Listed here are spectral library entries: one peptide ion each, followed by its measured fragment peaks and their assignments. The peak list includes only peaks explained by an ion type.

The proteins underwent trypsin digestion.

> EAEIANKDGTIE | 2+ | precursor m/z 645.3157
mz: 130.050, int: 500 y1-H2O
mz: 148.061, int: 908 y1
mz: 173.093, int: 999 a2
mz: 183.077, int: 898 b2-H2O
mz: 201.087, int: 881 b2
mz: 243.135, int: 141 y2-H2O
mz: 261.145, int: 404 y2
mz: 312.120, int: 653 b3-H2O
mz: 330.130, int: 751 b3
mz: 425.202, int: 272 b4-H2O
mz: 429.210, int: 146 internal-ANKD
mz: 516.234, int: 161 y5-H2O
mz: 776.381, int: 364 y7
mz: 847.419, int: 560 y8
mz: 960.494, int: 158 y9
Conf.: secure, 99%

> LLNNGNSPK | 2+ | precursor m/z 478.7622
mz: 129.103, int: 380 y1-H2O
mz: 147.113, int: 76 y1
mz: 199.181, int: 999 a2
mz: 226.155, int: 302 y2-H2O
mz: 227.175, int: 199 b2
mz: 244.166, int: 331 y2
mz: 331.196, int: 121 y3
mz: 502.263, int: 117 y5
mz: 616.305, int: 246 y6
mz: 713.322, int: 234 y7-NH3
mz: 730.348, int: 635 y7
mz: 826.406, int: 130 y8-NH3
mz: 843.431, int: 172 y8
Conf.: secure, 99%